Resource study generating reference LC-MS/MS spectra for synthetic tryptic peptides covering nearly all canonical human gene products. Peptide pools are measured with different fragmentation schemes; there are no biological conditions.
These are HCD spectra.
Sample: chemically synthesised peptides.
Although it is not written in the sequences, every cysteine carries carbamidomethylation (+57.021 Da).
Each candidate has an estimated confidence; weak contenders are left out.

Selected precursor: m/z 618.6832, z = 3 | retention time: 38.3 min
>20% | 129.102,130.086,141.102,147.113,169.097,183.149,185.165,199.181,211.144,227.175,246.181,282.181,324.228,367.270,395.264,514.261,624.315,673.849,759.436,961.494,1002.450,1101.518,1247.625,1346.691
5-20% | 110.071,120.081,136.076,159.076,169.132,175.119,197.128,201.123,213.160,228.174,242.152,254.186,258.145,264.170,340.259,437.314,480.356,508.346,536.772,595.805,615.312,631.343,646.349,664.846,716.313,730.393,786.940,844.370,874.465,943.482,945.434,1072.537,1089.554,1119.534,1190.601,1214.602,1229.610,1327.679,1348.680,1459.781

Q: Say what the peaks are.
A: {"147.113": "y(1)", "246.181": "y(2)", "646.349": "y(5)", "759.436": "y(6)", "874.465": "y(7)", "961.494": "y(8)", "1089.554": "y(9)", "1190.601": "y(10)", "595.805": "y(10)^2+", "1247.625": "y(11)", "624.315": "y(11)^2+", "1346.691": "y(12)", "673.849": "y(12)^2+", "1459.781": "y(13)", "730.393": "y(13)^2+", "786.940": "y(14)^2+", "169.097": "b(2)", "282.181": "b(3)", "395.264": "b(4)", "508.346": "b(5)", "129.102": "y(1)-H2O", "130.086": "y(1)-NH3", "943.482": "y(8)-H2O", "1072.537": "y(9)-NH3", "536.772": "y(9)-NH3^2+", "1229.610": "y(11)-H2O", "615.312": "y(11)-H2O^2+", "664.846": "y(12)-H2O^2+", "264.170": "b(3)-H2O", "141.102": "a(2)", "254.186": "a(3)", "367.270": "a(4)", "480.356": "a(5)", "159.076": "internal-GT", "183.149": "internal-PI-CO", "185.165": "internal-LV-CO", "199.181": "internal-II-CO", "211.144": "internal-PI", "213.160": "internal-LV", "227.175": "internal-II", "258.145": "internal-VGT", "324.228": "internal-PII", "340.259": "internal-IIL", "437.314": "internal-PIIL", "514.261": "internal-DLRE"}

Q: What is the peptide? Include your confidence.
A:
1. APIILVGTQSDLREDVK	high